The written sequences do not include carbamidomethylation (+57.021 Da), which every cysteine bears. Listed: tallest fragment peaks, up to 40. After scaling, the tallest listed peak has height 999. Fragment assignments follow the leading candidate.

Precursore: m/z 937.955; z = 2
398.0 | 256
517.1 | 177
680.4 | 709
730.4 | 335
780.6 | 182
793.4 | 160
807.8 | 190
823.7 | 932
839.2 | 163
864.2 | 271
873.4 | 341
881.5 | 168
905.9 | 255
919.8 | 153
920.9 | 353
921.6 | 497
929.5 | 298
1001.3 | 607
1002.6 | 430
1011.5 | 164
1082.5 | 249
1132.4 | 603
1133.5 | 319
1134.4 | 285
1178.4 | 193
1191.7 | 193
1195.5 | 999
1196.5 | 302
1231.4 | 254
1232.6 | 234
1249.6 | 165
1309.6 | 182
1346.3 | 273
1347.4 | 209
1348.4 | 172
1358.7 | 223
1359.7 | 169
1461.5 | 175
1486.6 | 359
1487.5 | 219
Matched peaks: y4 (517.1) | y5 (680.4) | y6 (793.4) | y7 (864.2) | y8 (1001.3) | y9 (1132.4) | y10 (1231.4) | y11 (1346.3) | y12++ (730.4) | y14++ (823.7) | b9 (1011.5) | b10 (1082.5) | b11 (1195.5) | b12 (1358.7) | b13 (1486.6) | b14++ (807.8) | b4-H2O (398.0) | b11-NH3 (1178.4) | y9 13C (1133.5) | b11 13C (1196.5) | y10 13C (1232.6) | y11 13C (1347.4) | b12 13C (1359.7) | b13 13C (1487.5)
First choice: NDSVLDVMHAIYQQNK
Match confidence: 99%
Bond coverage: 12 of 15
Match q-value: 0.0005
Organism: Mus musculus

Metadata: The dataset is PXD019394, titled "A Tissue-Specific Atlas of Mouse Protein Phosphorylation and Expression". The biological material was derived from Mus musculus. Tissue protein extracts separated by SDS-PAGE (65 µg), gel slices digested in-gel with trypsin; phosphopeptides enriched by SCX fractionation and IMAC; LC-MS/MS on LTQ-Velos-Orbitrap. Experimental condition: run type: fraction series; material: testis; extract: phosphopeptides, SCX-IMAC enrichment; fraction: 11. Proteins were digested with trypsin. The technique used to fragment the peptides was CID. MS2 resolution: low (0.5 m/z tolerance).